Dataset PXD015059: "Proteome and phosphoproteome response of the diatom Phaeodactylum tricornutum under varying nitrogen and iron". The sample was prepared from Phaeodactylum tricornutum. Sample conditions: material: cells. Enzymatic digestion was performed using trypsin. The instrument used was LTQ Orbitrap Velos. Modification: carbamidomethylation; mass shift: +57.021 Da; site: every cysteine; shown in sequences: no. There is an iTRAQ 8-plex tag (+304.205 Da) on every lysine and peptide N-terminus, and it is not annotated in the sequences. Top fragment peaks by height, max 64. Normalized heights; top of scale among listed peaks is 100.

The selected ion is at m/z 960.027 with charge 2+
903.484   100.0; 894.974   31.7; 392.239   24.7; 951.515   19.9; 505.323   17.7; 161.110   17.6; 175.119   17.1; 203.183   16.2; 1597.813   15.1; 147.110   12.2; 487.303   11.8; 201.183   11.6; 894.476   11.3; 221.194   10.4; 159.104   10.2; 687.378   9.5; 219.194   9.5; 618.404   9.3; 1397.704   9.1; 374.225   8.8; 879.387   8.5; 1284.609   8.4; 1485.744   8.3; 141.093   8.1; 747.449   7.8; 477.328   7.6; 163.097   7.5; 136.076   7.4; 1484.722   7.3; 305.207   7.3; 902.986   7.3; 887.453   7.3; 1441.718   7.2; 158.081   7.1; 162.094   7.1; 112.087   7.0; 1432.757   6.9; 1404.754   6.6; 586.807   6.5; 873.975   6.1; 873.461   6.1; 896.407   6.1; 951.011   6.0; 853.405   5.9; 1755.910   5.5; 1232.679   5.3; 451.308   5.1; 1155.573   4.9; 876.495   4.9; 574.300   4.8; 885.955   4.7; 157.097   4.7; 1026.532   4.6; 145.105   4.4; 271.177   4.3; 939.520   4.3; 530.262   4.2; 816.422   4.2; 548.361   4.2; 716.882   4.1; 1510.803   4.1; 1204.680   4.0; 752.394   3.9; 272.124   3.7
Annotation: 487.30 (y5), 687.38 (y7), 816.42 (y8), 887.45 (y9), 586.81 (y11²⁺), 392.24 (b1), 505.32 (b2), 618.40 (b3), 747.45 (b4), 876.50 (b5), 1232.68 (b8), 1432.76 (b10), 716.88 (b10²⁺), 752.39 (b11²⁺), 894.48 (b14²⁺), 271.18 (y2-NH3), 1026.53 (y10-NH3), 1155.57 (y11-NH3), 1284.61 (y12-NH3), 1397.70 (y13-NH3), 1510.80 (y14-NH3), 885.96 (b14-NH3²⁺), 477.33 (a2), 1204.68 (a8), 1404.75 (a10), 951.01 (precursor-H2O²⁺), 951.52 (precursor-NH3²⁺), 272.12 (internal-AEA), 112.09 (immonium R-NH3)
Best match: SIIEERAEAEAAGRI, probability 99%
Modifications: only the fixed ones | Calculated monoisotopic mass: 1918.0427 Da | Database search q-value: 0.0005 | Protein: 40S ribosomal protein S4 (PHATRDRAFT_17324, B7FNY3) | Organism: Phaeodactylum tricornutum | Precursor neutral mass: 1918.039 Da